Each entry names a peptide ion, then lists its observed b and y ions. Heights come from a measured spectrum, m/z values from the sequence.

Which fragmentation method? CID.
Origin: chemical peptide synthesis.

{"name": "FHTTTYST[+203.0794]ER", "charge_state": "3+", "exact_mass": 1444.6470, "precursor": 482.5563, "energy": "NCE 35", "data": [[143.071, 8, "b2 2+"], [175.119, 10, "y1"], [244.119, 16, "b4 2+"], [285.135, 46, "b2"], [294.642, 22, "b5 2+"], [304.162, 21, "y2"], [304.648, 7, "y3 2+"], [348.164, 69, "y4 2+"], [376.174, 82, "b6 2+"], [386.182, 18, "b3"], [419.690, 72, "b7 2+"], [429.696, 81, "y5 2+"], [487.230, 6, "b4"], [581.267, 43, "y8 2+"], [588.278, 13, "b5"], [608.289, 45, "y3"], [636.275, 4, "b9 2+"], [649.797, 13, "y9 2+"], [695.321, 100, "y4"], [751.341, 49, "b6"], [838.373, 17, "b7"], [858.384, 11, "y5"], [959.432, 12, "y6"]]}

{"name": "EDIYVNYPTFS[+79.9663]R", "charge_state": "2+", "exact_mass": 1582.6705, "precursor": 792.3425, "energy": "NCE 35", "data": [[245.077, 3, "b2"], [342.117, 3, "y2"], [358.161, 11, "b3"], [489.186, 2, "y3"], [521.224, 11, "b4"], [532.234, 2, "y8 2+"], [590.233, 13, "y4"], [613.766, 7, "y9 2+"], [620.293, 26, "b5"], [670.308, 9, "y10 2+"], [687.286, 100, "y5"], [727.821, 5, "y11 2+"], [734.336, 43, "b6"], [850.349, 44, "y6"], [897.399, 27, "b7"], [964.392, 82, "y7"], [994.452, 2, "b8"], [1063.461, 35, "y8"], [1095.499, 1, "b9"], [1226.524, 18, "y9"], [1242.568, 2, "b10"]]}

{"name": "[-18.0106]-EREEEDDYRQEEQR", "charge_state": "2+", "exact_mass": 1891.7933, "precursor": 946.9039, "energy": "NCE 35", "data": [[268.140, 1, "b2"], [303.178, 7, "y2"], [397.183, 4, "b3"], [432.220, 6, "y3"], [504.746, 6, "y7 2+"], [526.226, 10, "b4"], [561.263, 2, "y4"], [562.260, 3, "y8 2+"], [655.268, 15, "b5"], [689.321, 5, "y5"], [731.297, 2, "b11 2+"], [748.816, 1, "y11 2+"], [770.295, 100, "b6"], [795.819, 7, "b12 2+"], [813.337, 3, "y12 2+"], [845.422, 1, "y6"], [859.848, 19, "b13 2+"], [885.322, 64, "b7"], [1008.486, 56, "y7"], [1048.385, 2, "b8"], [1123.513, 71, "y8"], [1204.487, 3, "b9"], [1238.540, 7, "y9"], [1332.545, 2, "b10"], [1367.582, 2, "y10"], [1461.588, 5, "b11"], [1496.625, 2, "y11"], [1590.630, 6, "b12"], [1718.689, 2, "b13"]]}

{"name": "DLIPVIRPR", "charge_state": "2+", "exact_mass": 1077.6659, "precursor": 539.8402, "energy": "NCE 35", "data": [[229.118, 13, "b2"], [272.172, 4, "y2"], [342.202, 2, "b3"], [369.243, 100, "y6 2+"], [425.785, 14, "y7 2+"], [428.273, 2, "y3"], [482.327, 50, "y8 2+"], [640.425, 3, "y5"], [737.478, 46, "y6"], [807.509, 2, "b7"]]}

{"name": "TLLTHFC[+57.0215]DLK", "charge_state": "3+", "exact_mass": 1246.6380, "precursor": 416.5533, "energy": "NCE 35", "data": [[188.116, 1, "y3 2+"], [215.139, 10, "b2"], [260.197, 11, "y2"], [328.223, 1, "b3"], [410.195, 5, "y6 2+"], [460.718, 6, "y7 2+"], [494.731, 11, "b8 2+"], [517.260, 100, "y8 2+"], [573.802, 3, "y9 2+"]]}

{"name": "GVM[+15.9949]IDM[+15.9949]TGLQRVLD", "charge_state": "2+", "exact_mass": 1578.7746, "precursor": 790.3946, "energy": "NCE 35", "data": [[304.133, 4, "b3"], [346.197, 1, "y3"], [417.217, 2, "b4"], [502.298, 11, "y4"], [532.244, 3, "b5"], [617.800, 14, "b11 2+"], [630.357, 8, "y5"], [638.832, 1, "y11 2+"], [667.334, 55, "b12 2+"], [679.279, 3, "b6"], [712.350, 12, "y12 2+"], [723.876, 100, "b13 2+"], [743.441, 3, "y6"], [761.884, 7, "y13 2+"], [780.327, 4, "b7"], [800.462, 7, "y7"], [901.510, 5, "y8"], [950.432, 5, "b9"], [1048.546, 5, "y9"], [1078.491, 8, "b10"], [1163.573, 7, "y10"], [1234.592, 8, "b11"], [1276.657, 4, "y11"], [1333.660, 5, "b12"]]}

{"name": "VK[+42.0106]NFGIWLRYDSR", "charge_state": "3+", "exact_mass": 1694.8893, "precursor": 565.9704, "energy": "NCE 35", "data": [[262.151, 22, "y2"], [270.181, 9, "b2"], [384.224, 3, "b3"], [498.257, 3, "y7 2+"], [531.293, 2, "b4"], [554.799, 1, "y8 2+"], [578.835, 1, "b9 2+"], [583.309, 8, "y9 2+"], [656.844, 13, "y10 2+"], [701.398, 1, "b6"], [713.865, 100, "y11 2+"], [717.880, 26, "b11 2+"], [798.918, 11, "y12 2+"], [1165.611, 9, "y9"]]}

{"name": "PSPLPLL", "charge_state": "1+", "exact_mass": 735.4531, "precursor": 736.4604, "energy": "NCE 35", "data": [[245.186, 2, "y2"], [282.145, 3, "b3"], [342.239, 74, "y3"], [395.229, 53, "b4"], [455.323, 2, "y4"], [492.282, 6, "b5"], [552.376, 100, "y5"], [605.366, 37, "b6"], [639.408, 7, "y6"]]}

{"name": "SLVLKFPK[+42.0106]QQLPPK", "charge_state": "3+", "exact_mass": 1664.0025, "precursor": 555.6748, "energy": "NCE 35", "data": [[201.123, 8, "b2"], [300.192, 4, "b3"], [341.218, 3, "y3"], [413.276, 2, "b4"], [489.293, 8, "y8 2+"], [626.874, 7, "y10 2+"], [662.903, 4, "b11 2+"], [683.416, 34, "y11 2+"], [710.420, 1, "y6"], [732.951, 100, "y12 2+"]]}

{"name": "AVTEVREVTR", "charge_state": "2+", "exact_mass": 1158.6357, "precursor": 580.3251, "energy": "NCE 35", "data": [[171.113, 4, "b2"], [175.119, 16, "y1"], [272.160, 5, "b3"], [276.167, 9, "y2"], [330.693, 7, "y5 2+"], [375.235, 26, "y3"], [380.227, 100, "y6 2+"], [393.211, 2, "b7 2+"], [401.203, 8, "b4"], [442.745, 3, "b8 2+"], [444.749, 4, "y7 2+"], [493.269, 5, "b9 2+"], [495.272, 16, "y8 2+"], [500.271, 3, "b5"], [504.278, 22, "y4"], [544.807, 9, "y9 2+"], [656.373, 13, "b6"], [660.379, 4, "y5"], [759.447, 5, "y6"], [785.415, 30, "b7"], [884.484, 21, "b8"], [888.490, 3, "y7"], [985.531, 36, "b9"], [989.537, 4, "y8"]]}